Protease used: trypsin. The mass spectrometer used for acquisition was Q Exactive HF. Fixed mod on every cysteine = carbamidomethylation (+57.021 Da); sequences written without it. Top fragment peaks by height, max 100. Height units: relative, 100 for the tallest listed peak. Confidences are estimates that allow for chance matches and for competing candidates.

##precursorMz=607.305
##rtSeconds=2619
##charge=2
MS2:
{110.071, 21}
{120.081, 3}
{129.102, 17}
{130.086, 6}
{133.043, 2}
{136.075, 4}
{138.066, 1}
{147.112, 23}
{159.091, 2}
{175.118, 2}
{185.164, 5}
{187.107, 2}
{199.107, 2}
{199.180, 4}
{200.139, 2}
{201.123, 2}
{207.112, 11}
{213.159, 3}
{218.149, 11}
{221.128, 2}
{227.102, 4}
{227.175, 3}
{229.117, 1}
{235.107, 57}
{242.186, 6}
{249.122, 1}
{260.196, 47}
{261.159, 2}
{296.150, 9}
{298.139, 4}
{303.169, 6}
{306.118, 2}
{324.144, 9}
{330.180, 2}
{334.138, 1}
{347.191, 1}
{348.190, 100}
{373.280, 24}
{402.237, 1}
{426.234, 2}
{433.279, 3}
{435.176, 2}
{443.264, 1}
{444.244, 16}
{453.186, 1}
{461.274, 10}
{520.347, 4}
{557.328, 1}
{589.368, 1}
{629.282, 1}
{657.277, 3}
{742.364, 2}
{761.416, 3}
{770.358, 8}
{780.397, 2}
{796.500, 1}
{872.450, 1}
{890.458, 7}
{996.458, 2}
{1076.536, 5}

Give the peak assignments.
147.112,y1 +K
218.149,y2 +A
347.191,y3 +E
444.244,y4 +P
557.328,y5 +L
761.416,y7 +GF
890.458,y8 +E
1076.536,y9 +W
324.144,b2 +HW
453.186,b3 +E
657.277,b5 +GF
770.358,b6 +L
996.458,b8 +PE
129.102,y1-H2O
130.086,y1-NH3
200.139,y2-H2O
201.123,y2-NH3
426.234,y4-H2O
872.450,y8-H2O
435.176,b3-H2O
296.150,a2
629.282,a5
742.364,a6
298.139,int. PEA
334.138,int. EGF
110.071,H immonium
120.081,F immonium
159.091,W immonium

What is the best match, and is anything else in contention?
1. HWEGFLPEAK: 99%

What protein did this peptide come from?
Sorting nexin-2 (LOC116297462, A0A6P8IA27, Actinia tenebrosa), residues 481 to 490.

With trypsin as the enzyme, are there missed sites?
It has none.